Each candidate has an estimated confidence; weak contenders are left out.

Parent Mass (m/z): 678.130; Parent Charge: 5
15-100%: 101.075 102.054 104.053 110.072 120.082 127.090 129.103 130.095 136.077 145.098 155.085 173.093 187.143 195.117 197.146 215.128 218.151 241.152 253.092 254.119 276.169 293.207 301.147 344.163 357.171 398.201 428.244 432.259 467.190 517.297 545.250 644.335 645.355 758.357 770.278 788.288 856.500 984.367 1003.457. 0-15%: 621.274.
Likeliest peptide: ATLEDGAYHDVDSSEMAFKLAGSQAFKEAVAK [60%]
Measured neutral mass: 3385.614 Da
Interpreted peaks: 102.05 = imm. E, 104.05 = imm. M, 110.07 = imm. H, 120.08 = imm. F, 129.10 = y1-H2O, 136.08 = imm. Y, 145.10 = a2, 173.09 = b2, 218.15 = y2, 432.26 = y8++, 467.19 = int HDVD, 517.30 = y5

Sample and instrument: The specimen is from Corynebacterium glutamicum ATCC 13032. Cells disrupted by bead beating; soluble proteins digested in solution with trypsin; ultrafiltered through a 10 kDa filter; nanoLC-MS/MS shotgun (DDA) and SWATH-MS on a TripleTOF 6600. Experimental condition: strain: ATCC 13032; genotype: wild type; material: cells; medium: glucose minimal medium; time: late exponential phase; treatment: regular iron; dose: 36 µM iron. The proteins were cleaved with trypsin. Measured on TripleTOF 6600.